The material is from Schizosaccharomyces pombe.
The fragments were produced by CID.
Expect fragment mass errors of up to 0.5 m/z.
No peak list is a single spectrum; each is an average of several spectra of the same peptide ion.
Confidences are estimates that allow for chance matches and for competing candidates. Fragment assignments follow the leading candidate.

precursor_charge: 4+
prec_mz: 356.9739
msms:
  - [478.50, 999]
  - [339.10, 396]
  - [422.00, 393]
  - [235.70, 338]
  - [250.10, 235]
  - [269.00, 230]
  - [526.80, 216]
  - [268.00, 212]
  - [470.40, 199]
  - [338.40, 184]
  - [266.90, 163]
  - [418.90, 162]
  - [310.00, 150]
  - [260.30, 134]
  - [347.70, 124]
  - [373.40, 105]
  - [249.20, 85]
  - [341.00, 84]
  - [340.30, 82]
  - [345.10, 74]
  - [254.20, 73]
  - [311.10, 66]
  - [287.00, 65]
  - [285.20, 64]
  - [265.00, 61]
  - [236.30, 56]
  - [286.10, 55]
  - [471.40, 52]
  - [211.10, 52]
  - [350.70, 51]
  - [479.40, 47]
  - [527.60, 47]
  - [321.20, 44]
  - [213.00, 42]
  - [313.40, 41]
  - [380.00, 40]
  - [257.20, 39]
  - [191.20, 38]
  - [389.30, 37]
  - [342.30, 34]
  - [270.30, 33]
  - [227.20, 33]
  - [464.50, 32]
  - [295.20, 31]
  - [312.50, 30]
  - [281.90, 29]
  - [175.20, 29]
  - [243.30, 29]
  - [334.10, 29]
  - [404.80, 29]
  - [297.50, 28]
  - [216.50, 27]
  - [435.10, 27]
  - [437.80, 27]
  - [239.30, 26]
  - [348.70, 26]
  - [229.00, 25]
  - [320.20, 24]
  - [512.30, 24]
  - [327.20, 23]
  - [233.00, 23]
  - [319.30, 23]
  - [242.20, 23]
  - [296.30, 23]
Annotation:
- y4++, 235.70
- b3, 242.20
- y2, 260.30
- y3, 373.40
- b9++, 422.00
- y4, 470.40
- y4 isotope, 471.40
- b10++, 478.50
- b11++, 526.80
First choice: GLAVHHGGLLPIIK (confidence 99%)
Modified residues: none | Formula: C67H113N19O15 | Cleavages seen: 5 of 13 | Protein: Putative ATP-dependent RNA helicase C550.03c (SPCC550.03c, O59801) | Position in protein: 615-628 | Taxon: Schizosaccharomyces pombe | Order not fixed by the main ion series: G1-A3, V4-L9, I13-K14